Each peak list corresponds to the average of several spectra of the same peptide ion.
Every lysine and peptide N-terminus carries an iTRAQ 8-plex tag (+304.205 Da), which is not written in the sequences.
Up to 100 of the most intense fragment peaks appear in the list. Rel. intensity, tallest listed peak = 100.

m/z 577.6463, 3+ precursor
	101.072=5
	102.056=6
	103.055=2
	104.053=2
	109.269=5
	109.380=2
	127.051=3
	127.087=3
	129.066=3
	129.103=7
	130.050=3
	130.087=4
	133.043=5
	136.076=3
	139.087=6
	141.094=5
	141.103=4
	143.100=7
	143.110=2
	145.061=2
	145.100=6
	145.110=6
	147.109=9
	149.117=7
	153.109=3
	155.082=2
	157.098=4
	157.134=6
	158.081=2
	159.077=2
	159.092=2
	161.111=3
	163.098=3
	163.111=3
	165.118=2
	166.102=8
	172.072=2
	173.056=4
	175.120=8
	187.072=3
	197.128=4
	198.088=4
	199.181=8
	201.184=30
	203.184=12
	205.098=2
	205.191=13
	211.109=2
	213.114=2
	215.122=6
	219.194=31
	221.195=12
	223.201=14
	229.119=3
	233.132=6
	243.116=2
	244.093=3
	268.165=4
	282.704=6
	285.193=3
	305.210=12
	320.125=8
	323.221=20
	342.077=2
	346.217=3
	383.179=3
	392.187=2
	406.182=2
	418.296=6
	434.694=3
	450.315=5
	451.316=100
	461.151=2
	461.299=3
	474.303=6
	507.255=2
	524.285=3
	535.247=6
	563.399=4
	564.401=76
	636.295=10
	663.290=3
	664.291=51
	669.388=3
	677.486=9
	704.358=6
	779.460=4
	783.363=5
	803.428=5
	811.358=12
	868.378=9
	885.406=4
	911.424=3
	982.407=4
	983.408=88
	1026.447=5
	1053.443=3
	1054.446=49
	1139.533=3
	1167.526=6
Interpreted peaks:
451.316: y1 +K
564.401: y2 +I
282.704: y2^2+
677.486: y3 +I
535.247: b2 +C(+39.99)S
664.291: b3 +E
811.358: b4 +F
868.378: b5 +G
983.408: b6 +D
1054.446: b7 +A
1167.526: b8 +I
507.255: a2
636.295: a3
783.363: a4
1026.447: a7
1139.533: a8
145.061: int. GD-CO
159.077: int. DA-CO
173.056: int. GD
187.072: int. DA
205.098: int. FG
244.093: int. GDA
320.125: int. FGD
102.056: E immonium
305.210: cleaved tag
Suggested sequence: C(+39.99)SEFGDAIIK
Posterior probability: 99%
Lower-ranked matches: none found
Mods: cyclised carbamidomethylation on C1 | Monoisotopic mass: 1729.9170 Da | Share of listed intensity explained: 54% | Backbone bonds with an ion: 8 of 9 | Order not fixed by the main ion series: C1-S2

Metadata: Sample source (organism): Escherichia coli. Fragmentation was carried out by HCD.